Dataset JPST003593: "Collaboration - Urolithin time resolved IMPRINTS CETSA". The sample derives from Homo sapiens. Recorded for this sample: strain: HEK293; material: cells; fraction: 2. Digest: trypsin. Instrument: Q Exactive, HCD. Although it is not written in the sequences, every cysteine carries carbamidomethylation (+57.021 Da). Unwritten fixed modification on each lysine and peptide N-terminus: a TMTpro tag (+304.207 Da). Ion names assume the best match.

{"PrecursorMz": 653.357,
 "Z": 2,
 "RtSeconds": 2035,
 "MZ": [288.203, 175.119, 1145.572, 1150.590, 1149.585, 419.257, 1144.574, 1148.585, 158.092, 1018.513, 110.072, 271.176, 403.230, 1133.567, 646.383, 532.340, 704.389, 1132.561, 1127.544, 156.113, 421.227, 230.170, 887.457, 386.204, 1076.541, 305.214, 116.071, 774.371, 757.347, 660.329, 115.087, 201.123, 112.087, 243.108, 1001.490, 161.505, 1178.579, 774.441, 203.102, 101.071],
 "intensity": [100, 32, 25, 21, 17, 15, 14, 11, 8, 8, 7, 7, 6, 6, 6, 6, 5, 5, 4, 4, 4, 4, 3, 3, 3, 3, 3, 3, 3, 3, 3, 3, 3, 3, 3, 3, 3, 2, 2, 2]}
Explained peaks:
  175.119 y1
  288.203 y2
  403.230 y3
  660.329 y5
  774.371 y6
  887.457 y7
  419.257 b1
  532.340 b2
  646.383 b3
  774.441 b4
  1018.513 b6
  158.092 y1-17
  271.176 y2-17
  386.204 y3-17
  757.347 y6-17
  1001.490 b6-17
  243.108 internal-NQ
  101.071 Q immonium
  112.087 R-17 immonium
  305.214 whole tag
Match: NLNQEDLR
Certainty: near certain
Chemical formula: C48[13C]7H93N15[15N]2O19; Monoisotopic mass: 1304.7009 Da; Cleavages seen: 7 of 7; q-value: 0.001; Protein's organism: Homo sapiens; Precursor neutral mass: 1304.699 Da; Cleavage: one end was not made by the enzyme